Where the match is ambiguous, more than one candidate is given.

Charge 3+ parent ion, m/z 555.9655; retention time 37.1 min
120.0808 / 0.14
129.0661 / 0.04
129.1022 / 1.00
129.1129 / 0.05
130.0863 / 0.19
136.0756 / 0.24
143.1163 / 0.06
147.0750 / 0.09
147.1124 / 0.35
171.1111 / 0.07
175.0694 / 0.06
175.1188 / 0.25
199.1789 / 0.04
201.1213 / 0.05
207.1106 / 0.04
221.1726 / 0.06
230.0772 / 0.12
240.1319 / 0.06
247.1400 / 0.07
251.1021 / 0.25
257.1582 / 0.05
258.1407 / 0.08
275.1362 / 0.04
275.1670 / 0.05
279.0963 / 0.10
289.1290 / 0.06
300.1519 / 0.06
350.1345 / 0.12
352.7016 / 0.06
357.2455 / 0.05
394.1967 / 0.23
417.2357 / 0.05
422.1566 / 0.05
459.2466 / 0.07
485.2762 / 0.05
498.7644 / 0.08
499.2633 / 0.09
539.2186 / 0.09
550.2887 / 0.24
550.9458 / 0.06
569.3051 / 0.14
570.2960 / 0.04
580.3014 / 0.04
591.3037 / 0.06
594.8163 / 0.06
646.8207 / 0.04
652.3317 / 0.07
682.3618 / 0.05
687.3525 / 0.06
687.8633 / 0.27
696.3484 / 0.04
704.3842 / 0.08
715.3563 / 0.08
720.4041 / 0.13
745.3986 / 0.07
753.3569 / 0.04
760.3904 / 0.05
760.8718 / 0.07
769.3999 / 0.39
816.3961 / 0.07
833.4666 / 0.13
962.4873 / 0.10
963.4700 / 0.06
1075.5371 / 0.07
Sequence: KYADLLEESRSVQK
ID confidence: confident
Alternative assignments: none found
Elemental formula: C72H120N20O25 | Calculated mass: 1664.8733 Da | Precursor mass error: +0.8 ppm | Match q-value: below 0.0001 | Protein: Gamma-taxilin (TXLNG, Q9NUQ3) | Protein's organism: Homo sapiens
What each peak is:
129.1022,y1-H2O
769.3999,y13 2+
147.1124,y1
687.8633,y12 2+
136.0756,immonium Y
550.2887,precursor-NH3 3+
130.0863,y1-NH3
350.1345,YAD internal
962.4873,b8
258.1407,y2-NH3
704.3842,b6
760.8718,y13-NH3 2+
300.1519,ADL internal
687.3525,b12-H2O 2+
352.7016,b6 2+
591.3037,b5
275.1670,y2
257.1582,y2-H2O
129.1129,immonium R
760.3904,b13 2+
417.2357,y7 2+
275.1362,b2-NH3
696.3484,b12 2+
646.8207,b11 2+

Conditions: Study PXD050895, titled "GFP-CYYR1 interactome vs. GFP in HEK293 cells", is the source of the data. Sample source (organism): Homo sapiens. Sample details: strain: HEK293; material: cell lysate; extract: GFP-Trap affinity pull-down. Digestion: trypsin. The spectra come from Q Exactive HF-X, and fragmentation was by HCD.